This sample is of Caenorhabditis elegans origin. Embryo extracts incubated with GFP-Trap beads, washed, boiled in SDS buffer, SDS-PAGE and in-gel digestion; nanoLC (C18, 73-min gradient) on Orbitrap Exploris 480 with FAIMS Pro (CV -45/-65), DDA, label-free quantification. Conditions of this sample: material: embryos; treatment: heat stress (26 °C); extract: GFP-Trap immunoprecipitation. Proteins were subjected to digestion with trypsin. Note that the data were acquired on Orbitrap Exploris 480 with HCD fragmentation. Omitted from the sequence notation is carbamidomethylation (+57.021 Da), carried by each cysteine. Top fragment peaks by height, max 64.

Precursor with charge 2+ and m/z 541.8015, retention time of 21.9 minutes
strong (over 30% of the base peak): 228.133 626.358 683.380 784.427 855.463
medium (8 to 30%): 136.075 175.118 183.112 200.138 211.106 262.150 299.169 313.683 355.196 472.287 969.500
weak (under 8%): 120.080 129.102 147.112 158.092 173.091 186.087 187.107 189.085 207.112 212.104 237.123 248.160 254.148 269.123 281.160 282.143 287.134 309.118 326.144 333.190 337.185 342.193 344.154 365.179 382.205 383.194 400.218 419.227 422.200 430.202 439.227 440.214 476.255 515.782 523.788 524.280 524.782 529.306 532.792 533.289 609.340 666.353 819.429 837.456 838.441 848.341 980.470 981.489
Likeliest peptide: LNATGPGPISR, probability 99%
Modified residues: none | Monoisotopic mass: 1081.5880 Da | Matched intensity: 83% | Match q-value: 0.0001 | Protein: Host cell factor homolog hcf-1 (hcf-1, G5EC23) | Location: 202-212 | Species: Caenorhabditis elegans
Annotation:
175.118,y(1)
262.150,y(2)
472.287,y(4)
529.306,y(5)
626.358,y(6)
313.683,y(6)^2
683.380,y(7)
342.193,y(7)^2
784.427,y(8)
855.463,y(9)
969.500,y(10)
228.133,b(2)
299.169,b(3)
400.218,b(4)
158.092,y(1)-NH3
666.353,y(7)-NH3
333.190,y(7)-H2O^2
837.456,y(9)-H2O
838.441,y(9)-NH3
419.227,y(9)-H2O^2
476.255,y(10)-H2O^2
211.106,b(2)-NH3
281.160,b(3)-H2O
282.143,b(3)-NH3
382.205,b(4)-H2O
383.194,b(4)-NH3
439.227,b(5)-H2O
440.214,b(5)-NH3
200.138,a(2)
532.792,precursor-H2O^2
533.289,precursor-NH3^2
173.091,int(AT)
186.087,int(NA)
269.123,int(NAT-H2O)
287.134,int(NAT)
344.154,int(NATG)
355.196,int(GPIS)